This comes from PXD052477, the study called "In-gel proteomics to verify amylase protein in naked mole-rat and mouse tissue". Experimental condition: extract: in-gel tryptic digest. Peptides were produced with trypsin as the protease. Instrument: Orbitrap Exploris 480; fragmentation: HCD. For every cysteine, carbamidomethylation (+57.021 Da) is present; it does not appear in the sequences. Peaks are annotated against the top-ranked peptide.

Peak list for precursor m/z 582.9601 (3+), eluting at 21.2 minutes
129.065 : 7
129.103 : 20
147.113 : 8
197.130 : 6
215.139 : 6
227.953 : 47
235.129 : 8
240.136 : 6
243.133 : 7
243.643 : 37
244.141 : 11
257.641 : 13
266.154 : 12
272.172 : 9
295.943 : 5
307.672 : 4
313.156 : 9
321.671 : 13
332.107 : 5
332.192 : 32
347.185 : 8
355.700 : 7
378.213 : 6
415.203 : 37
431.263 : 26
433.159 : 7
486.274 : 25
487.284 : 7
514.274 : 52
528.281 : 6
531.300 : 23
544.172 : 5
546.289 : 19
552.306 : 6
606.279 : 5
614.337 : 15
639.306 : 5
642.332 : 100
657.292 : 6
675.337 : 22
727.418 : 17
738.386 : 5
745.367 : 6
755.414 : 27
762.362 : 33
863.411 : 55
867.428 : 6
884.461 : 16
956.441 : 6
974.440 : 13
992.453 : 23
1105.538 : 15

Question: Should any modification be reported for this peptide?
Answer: No modification to report.

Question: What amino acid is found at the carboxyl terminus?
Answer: It is lysine (K).

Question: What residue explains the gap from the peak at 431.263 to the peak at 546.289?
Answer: Observed difference: 115.026. Matching residue: aspartate (D). Residue mass: 115.027.

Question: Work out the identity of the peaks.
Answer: 642.332 b6, 863.411 y8, 514.274 b5, 415.203 b4, 762.362 y7, 332.192 y3, 755.414 b7, 431.263 y4, 992.453 y9, 675.337 y6, 129.103 y1-H2O, 546.289 y5, 727.418 a7, 884.461 b8, 1105.538 y10, 614.337 a6, 321.671 b6++, 257.641 b5++, 974.440 y9-H2O, 244.141 b2, 313.156 b6-NH3++, 147.113 y1, 243.133 LE internal, 433.159 TSED internal, 867.428 b8-NH3, 215.139 LE-CO internal, 378.213 b7++, 528.281 y5-H2O, 332.107 SED internal, 738.386 b7-NH3

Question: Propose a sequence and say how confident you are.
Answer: SRGNVQLETSEDVGQK
Match probability: 99%
Could also be: -